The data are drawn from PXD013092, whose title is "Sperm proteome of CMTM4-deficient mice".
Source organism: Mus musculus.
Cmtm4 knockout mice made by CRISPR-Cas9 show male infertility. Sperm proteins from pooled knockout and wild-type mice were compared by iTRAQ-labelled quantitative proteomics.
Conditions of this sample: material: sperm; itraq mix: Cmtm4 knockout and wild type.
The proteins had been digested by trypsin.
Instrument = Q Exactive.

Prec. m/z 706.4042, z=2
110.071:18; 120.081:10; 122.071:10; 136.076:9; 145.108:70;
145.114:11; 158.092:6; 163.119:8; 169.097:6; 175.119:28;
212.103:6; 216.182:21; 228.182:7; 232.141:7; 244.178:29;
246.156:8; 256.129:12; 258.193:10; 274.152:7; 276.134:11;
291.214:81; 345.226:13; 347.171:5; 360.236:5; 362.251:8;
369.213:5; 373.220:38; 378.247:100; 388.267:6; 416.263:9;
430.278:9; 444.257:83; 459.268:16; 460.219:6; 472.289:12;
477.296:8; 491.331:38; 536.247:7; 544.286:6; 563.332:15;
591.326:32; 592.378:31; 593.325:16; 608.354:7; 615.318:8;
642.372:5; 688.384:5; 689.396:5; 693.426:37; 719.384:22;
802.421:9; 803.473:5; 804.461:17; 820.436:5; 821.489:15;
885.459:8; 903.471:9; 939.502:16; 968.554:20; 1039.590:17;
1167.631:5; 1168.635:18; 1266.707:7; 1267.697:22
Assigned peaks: 378.247 y2 | 444.257 b3 | 291.214 y1 | 145.108 tag ion | 373.220 b2 | 491.331 y3 | 693.426 y5 | 591.326 b4 | 592.378 y4 | 244.178 b1 | 719.384 b5 | 216.182 a1 | 968.554 y7 | 1168.635 y9 | 1039.590 y8 | 804.461 y6-NH3 | 821.489 y6 | 563.332 a4 | 345.226 a2 | 276.134 int. FQ | 120.081 imm. F | 416.263 a3 | 903.471 b7-H2O | 802.421 b6-H2O | 347.171 int. AFQ | 820.436 b6 | 803.473 y6-H2O | 360.236 y2-H2O
Peptide call: [iTRAQ4plex]-VEAFQTTISK[iTRAQ4plex] [almost certain, 99%]
PTMs: an iTRAQ 4-plex tag on the N-terminus and an iTRAQ 4-plex tag on K10; Formula: C58[13C]6H106N14[15N]2O19; Calculated monoisotopic mass: 1410.7962 Da; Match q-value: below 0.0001; Residues whose order the peaks leave open: none